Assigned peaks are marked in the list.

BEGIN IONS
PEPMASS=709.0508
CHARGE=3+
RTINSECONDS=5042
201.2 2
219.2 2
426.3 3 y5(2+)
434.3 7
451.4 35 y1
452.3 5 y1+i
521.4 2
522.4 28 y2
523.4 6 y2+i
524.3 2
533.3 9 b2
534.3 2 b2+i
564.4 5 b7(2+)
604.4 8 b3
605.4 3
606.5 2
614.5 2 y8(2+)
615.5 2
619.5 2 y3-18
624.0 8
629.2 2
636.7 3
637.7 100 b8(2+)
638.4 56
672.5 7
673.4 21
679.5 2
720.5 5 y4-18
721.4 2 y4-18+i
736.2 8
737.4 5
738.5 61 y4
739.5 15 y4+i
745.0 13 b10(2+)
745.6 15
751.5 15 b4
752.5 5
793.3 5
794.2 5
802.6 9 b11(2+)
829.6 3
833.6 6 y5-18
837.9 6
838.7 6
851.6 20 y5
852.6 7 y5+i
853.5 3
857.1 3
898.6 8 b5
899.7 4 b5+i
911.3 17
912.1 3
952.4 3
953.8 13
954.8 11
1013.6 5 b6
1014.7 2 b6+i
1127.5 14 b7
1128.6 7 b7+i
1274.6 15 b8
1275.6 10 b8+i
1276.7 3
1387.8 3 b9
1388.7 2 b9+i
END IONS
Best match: (itraq8)-EVAFFN(deam)NFLTDAK(itraq8)
Probability correct: 0.85
Other contenders: (itraq8)-EVAFFNN(deam)FLTDAK(itraq8) (confidence 0.10)
Modifications: an iTRAQ 8-plex tag on the N-terminus, deamidation on N6 and an iTRAQ 8-plex tag on K13
Formula: C85[13C]14H149N21[15N]2O28
Error: -2.2 ppm
Share of listed intensity explained: 65%

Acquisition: The biological source of the sample is Rattus rattus. Recorded for this sample: material: INS-1E insulinoma cells; strain: INS-1E. The digesting enzyme was trypsin. The measurements used LTQ Orbitrap Velos as the mass spectrometer and CID for fragmentation. MS2 resolution: low (0.5 m/z tolerance).